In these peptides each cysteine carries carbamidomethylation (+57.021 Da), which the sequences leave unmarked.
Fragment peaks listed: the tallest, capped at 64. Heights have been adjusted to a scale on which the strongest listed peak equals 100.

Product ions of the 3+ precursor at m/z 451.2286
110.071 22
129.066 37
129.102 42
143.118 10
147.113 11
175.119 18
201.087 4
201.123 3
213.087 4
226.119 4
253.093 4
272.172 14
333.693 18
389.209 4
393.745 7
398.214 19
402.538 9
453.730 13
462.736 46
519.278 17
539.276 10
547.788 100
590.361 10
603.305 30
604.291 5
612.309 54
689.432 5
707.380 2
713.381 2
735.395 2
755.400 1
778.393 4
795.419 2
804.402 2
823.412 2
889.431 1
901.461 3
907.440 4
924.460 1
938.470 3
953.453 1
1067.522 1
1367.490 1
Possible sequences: {"GAEGIEEHTRPR": "firm"}
Error: -0.0 ppm
Bonds covered: 8 of 11
Source protein: Probable helicase senataxin (SETX, Q7Z333)
Residues: 1134-1145
Taxon: Homo sapiens
Neutral mass: 1350.664 Da
Stretches of unproven order: G1-A2, H8-R10
Ion assignments: 547.788 is y9^2; 612.309 is y10^2; 462.736 is y7^2; 129.066 is b2; 603.305 is y10-18^2; 110.071 is H immonium; 398.214 is y6^2; 175.119 is y1; 333.693 is y5^2; 519.278 is y8^2; 272.172 is y2; 453.730 is y7-18^2; 539.276 is y9-17^2; 389.209 is y6-18^2; 778.393 is y6-17; 907.440 is y7-17; 201.087 is int(AE); 795.419 is y6; 924.460 is y7

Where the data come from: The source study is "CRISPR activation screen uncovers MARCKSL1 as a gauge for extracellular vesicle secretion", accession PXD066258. The biological material was derived from Homo sapiens. The study asks how cells balance plasma membrane budding and late endosome fusion in extracellular vesicle release, following up a CRISPRa screen that identified MARCKSL1 as a regulator of CD63 surface display. These runs are gel bands from TurboID proximity biotinylation pull-downs used to find MARCKSL1 interaction partners in human cells. TurboID streptavidin pull-down gel bands; reduction, alkylation, in-gel trypsin digestion. The digestion used trypsin. Fragmentation was carried out by HCD.